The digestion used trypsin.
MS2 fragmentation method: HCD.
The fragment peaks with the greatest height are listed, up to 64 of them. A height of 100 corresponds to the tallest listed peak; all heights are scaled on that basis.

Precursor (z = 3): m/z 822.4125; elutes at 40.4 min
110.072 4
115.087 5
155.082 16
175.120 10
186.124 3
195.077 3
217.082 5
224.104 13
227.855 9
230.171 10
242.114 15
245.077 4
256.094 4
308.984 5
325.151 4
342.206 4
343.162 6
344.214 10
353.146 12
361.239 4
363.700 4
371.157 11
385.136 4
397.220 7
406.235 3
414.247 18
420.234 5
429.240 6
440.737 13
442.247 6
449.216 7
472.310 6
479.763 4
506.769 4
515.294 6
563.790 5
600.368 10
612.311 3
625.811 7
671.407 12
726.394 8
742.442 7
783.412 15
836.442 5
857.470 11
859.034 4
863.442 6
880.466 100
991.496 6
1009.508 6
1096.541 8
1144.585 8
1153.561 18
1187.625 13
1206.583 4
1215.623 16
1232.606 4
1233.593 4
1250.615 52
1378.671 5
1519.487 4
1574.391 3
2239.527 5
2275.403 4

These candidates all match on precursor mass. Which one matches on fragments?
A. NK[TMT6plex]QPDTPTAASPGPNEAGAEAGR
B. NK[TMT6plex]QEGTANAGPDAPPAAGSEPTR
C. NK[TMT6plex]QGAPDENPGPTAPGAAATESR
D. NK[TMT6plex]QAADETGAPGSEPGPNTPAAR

NK[TMT6plex]QAADETGAPGSEPGPNTPAAR, choice D. Tally of matched b and y ions: 3 for A, 4 for B, 3 for C and 22 for D.

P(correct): 99%
Labelled peaks: PG internal (155.082), y1 (175.120), SE internal (217.082), PGS-18 internal (224.104), intact tag (230.171), PGS internal (242.114), DE internal (245.077), y7^2 (363.700), PGSE internal (371.157), y4-17 (397.220), y4 (414.247), b6-18^2 (420.234), b6^2 (429.240), y9^2 (440.737), b2 (472.310), y5 (515.294), b9-18^2 (563.790), b3 (600.368), y6-17 (612.311), y13^2 (625.811), b4 (671.407), y7 (726.394), b5 (742.442), y8 (783.412), b6 (857.470), y9-17 (863.442), y9 (880.466), y10-18 (991.496), y10 (1009.508), y11 (1096.541), b9 (1144.585), y12 (1153.561), a10 (1187.625), b10 (1215.623), y13-18 (1232.606), y13-17 (1233.593), y13 (1250.615), y15 (1378.671)